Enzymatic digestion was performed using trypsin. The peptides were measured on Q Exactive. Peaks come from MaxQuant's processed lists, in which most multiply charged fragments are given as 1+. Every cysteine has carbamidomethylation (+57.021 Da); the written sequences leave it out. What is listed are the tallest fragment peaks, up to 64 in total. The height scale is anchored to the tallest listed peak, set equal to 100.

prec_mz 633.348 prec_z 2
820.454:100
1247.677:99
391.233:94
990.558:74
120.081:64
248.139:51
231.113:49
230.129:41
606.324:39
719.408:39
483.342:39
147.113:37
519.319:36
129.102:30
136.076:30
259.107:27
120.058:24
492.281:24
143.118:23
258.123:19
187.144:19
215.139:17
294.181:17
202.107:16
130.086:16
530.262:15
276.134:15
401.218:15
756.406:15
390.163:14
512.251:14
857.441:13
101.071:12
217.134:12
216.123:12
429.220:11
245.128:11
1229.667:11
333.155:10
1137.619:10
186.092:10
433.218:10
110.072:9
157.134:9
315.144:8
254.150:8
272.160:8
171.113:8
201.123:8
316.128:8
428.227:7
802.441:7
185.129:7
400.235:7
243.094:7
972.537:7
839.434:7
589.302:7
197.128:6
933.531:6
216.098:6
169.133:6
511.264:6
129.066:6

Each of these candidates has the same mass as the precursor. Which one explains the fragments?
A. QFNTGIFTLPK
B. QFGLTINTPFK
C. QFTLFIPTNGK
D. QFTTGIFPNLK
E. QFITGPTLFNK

Candidate B. Matches (b and y ions) = 4 for A, 12 for B, 4 for C, 4 for D and 5 for E.

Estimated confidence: 99%
Explained peaks:
m/z 101.071: a1
m/z 120.081: F immonium
m/z 129.102: y1-H2O
m/z 130.086: y1-NH3
m/z 143.118: int GL-CO
m/z 147.113: y1
m/z 171.113: int GL
m/z 187.144: int LT-CO
m/z 197.128: int LT-H2O
m/z 215.139: int LT
m/z 216.098: int NT
m/z 217.134: int PF-CO
m/z 245.128: int PF
m/z 248.139: a2
m/z 254.150: int GLT-H2O
m/z 258.123: b2-H2O
m/z 259.107: b2-NH3
m/z 272.160: int GLT
m/z 276.134: b2
m/z 294.181: y2
m/z 315.144: b3-H2O
m/z 316.128: b3-NH3
m/z 333.155: b3
m/z 391.233: y3
m/z 428.227: b4-H2O
m/z 492.281: y4
m/z 530.262: b5-NH3
m/z 589.302: y5-NH3
m/z 606.324: y5
m/z 719.408: y6
m/z 756.406: b7-H2O
m/z 802.441: y7-H2O
m/z 820.454: y7
m/z 933.531: y8
m/z 990.558: y9
m/z 1137.619: y10